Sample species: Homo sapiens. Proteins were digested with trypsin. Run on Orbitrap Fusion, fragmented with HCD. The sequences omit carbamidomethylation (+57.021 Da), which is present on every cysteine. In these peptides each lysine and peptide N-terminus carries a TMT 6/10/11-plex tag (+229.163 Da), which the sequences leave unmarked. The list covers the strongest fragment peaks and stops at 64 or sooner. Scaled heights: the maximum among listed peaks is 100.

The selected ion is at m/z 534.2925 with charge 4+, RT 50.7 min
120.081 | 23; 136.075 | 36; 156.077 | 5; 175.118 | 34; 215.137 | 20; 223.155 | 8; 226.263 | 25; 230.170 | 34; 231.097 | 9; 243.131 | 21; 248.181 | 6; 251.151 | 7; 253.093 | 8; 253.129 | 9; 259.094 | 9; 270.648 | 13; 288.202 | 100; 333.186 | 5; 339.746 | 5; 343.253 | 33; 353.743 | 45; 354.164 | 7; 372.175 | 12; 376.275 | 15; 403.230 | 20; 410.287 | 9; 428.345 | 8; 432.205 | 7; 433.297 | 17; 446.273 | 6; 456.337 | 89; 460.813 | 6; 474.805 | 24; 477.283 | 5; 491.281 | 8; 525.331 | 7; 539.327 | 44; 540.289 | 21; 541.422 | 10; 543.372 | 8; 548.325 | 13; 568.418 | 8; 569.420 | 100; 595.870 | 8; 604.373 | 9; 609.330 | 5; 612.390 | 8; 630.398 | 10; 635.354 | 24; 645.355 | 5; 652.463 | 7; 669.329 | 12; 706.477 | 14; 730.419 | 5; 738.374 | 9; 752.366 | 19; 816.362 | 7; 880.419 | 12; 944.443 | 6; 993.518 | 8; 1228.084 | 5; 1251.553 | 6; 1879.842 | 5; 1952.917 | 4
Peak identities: 175.118 y1 +R, 288.202 y2 +I, 403.230 y3 +D, 540.289 y4 +H, 270.648 y4(2+), 669.329 y5 +E, 816.362 y6 +M[Oxidation], 343.253 b1 +L, 456.337 b2 +L, 569.420 b3 +L, 706.477 b4 +H, 353.743 b4(2+), 410.287 b5(2+) +L, 474.805 b6(2+) +E, 539.327 b7(2+) +E, 595.870 b8(2+) +L, 752.366 y6-CH4SO, 880.419 y7-CH4SO, 428.345 a2, 541.422 a3, 215.137 int(LE-CO), 223.155 int(LH-CO), 231.097 int(EE-CO), 243.131 int(LE), 251.151 int(LH), 253.093 int(HD), 259.094 int(EE), 354.164 int(LEE-H2O), 372.175 int(LEE), 230.170 whole tag
Rank 1: LLLHLEELQM[Oxidation]EHDIR
Reliability: 99%
Mods: oxidation on M10
Monoisotopic mass: 2133.1455 Da
Bonds covered: 14 of 14
Source protein: Helicase MOV-10 (MOV10, Q9HCE1)
Residues: 342-356
Protein's organism: Homo sapiens
Measured neutral mass: 2133.141 Da
Stretches of unproven order: none